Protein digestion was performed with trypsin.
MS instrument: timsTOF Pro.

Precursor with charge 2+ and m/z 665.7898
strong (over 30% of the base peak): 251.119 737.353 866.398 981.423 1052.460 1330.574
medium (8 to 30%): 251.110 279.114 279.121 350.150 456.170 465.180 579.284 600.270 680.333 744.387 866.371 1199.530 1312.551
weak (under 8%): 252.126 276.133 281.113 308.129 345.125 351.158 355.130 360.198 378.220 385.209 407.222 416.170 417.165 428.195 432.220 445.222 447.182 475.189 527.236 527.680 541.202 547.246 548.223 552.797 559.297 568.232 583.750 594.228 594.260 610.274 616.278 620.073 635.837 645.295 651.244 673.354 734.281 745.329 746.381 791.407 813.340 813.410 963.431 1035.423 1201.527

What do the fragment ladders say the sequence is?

For precursor m/z 665.7898 and charge 2+: neutral mass 1329.565 Da.

From the C-terminus, the y series, with water plus one proton (19.018) as its origin:
y ion 432.220: +413.202 = a stretch of undetermined residues
y ion 579.284: +147.064 = F
y ion 680.333: +101.049 = T
y ion 737.353: +57.020 = G
y ion 866.398: +129.045 = E
y ion 981.423: +115.025 = D
y ion 1052.460: +71.037 = A
y ion 1199.530: +147.070 = F
Going from the last y ion to the whole peptide (MH+): 131.04 = M

b-ion series, N-terminus onward, starting at 1.007 (a proton):
b2 279.114: +278.107 = perhaps D + Y, or F + M (order unknown)
b3 350.150: +71.036 = A
b4 465.180: +115.030 = D
b5 594.228: +129.048 = E
b6 651.244: +57.016 = G

What the steps support is MFADEGTF[413.202 Da]; they leave the rest open.

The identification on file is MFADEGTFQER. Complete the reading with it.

The gap of 413.202 is QER, calculated 413.202.
Whole peptide: calculated 1329.566 Da, measured 1329.565.

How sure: secure, 99%
Marked peaks: 251.119 a2; 276.133 int FQ; 279.114 b2; 350.150 b3; 432.220 y3; 465.180 b4; 579.284 y4; 594.228 b5; 600.270 y10^2+; 651.244 b6; 680.333 y5; 734.281 b7-18; 737.353 y6; 866.398 y7; 981.423 y8; 1035.423 y9-17; 1052.460 y9; 1199.530 y10; 1330.574 parent